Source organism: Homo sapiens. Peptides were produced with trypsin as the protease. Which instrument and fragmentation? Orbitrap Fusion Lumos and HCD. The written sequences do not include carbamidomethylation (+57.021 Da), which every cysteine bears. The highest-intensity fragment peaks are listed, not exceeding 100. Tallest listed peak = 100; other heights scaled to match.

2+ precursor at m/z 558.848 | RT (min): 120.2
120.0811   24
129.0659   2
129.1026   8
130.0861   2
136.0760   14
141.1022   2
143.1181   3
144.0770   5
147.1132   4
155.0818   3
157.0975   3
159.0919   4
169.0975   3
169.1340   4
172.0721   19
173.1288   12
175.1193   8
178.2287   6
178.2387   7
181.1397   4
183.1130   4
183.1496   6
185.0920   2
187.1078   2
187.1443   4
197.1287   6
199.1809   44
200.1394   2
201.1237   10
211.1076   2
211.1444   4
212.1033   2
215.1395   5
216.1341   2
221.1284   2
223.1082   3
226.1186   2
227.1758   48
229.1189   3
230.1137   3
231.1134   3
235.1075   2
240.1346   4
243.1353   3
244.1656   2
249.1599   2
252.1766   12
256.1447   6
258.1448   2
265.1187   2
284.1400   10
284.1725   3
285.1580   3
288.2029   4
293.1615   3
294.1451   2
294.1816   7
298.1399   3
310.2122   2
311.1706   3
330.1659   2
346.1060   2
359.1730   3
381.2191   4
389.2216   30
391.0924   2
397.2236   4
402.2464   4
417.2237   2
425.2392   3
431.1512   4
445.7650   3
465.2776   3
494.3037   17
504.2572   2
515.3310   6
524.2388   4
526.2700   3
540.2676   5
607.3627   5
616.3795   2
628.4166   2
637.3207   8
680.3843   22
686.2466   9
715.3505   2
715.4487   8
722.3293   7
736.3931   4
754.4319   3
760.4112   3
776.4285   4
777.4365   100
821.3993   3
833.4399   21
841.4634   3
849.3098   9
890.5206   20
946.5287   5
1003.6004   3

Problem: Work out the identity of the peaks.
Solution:
* 159.09 = imm. W
* 181.14 = y1+
* 183.15 = LP-CO internal
* 199.18 = a2+
* 211.14 = LP internal
* 215.14 = LE-CO internal
* 227.18 = b2+
* 243.14 = LE internal
* 252.18 = y2+
* 256.14 = PW-CO internal
* 284.14 = PW internal
* 381.22 = y3+
* 389.22 = y6++
* 397.22 = LPW internal
* 445.77 = y7++
* 494.30 = y4+
* 526.27 = PWLE internal
* 680.38 = y5+
* 760.41 = y6-NH3+
* 777.44 = y6+
* 890.52 = y7+
* 1003.60 = y8+

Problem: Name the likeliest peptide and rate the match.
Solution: LLLPWLEAR[Label:13C(6)] (confident)